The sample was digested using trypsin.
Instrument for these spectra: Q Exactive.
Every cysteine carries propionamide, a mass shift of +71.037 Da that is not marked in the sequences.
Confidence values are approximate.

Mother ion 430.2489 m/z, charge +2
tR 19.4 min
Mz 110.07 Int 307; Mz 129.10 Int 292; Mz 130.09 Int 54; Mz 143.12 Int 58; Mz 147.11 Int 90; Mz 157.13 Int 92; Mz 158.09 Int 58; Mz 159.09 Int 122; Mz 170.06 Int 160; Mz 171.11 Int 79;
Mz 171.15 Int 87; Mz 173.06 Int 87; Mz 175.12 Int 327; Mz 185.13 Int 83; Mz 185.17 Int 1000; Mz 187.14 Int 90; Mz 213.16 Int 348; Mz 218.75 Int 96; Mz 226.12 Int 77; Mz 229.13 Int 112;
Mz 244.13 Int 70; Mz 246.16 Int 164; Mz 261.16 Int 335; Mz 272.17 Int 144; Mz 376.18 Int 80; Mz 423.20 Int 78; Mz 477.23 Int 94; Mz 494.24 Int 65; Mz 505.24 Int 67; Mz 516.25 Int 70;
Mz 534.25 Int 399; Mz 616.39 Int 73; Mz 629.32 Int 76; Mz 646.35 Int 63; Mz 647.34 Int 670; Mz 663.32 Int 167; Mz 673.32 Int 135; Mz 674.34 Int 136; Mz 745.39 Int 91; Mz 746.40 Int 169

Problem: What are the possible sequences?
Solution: IVIGTDNK [0.99]

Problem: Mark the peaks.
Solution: 147.11 = y1 | 261.16 = y2 | 376.18 = y3 | 477.23 = y4 | 534.25 = y5 | 647.34 = y6 | 746.40 = y7 | 213.16 = b2 | 129.10 = y1-H2O | 130.09 = y1-NH3 | 244.13 = y2-NH3 | 516.25 = y5-H2O | 629.32 = y6-H2O | 185.17 = a2 | 143.12 = internal IG-CO | 171.11 = internal IG

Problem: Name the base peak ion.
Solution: m/z: 185.17 | Ion: a2 | Description: the first 2 residues (IV), charge 1+, minus CO

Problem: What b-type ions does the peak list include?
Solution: b2.

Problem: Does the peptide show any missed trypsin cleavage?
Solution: No missed cleavages.

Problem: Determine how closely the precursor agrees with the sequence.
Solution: The mass error is +2.5 ppm, as the calculated m/z is 430.2478.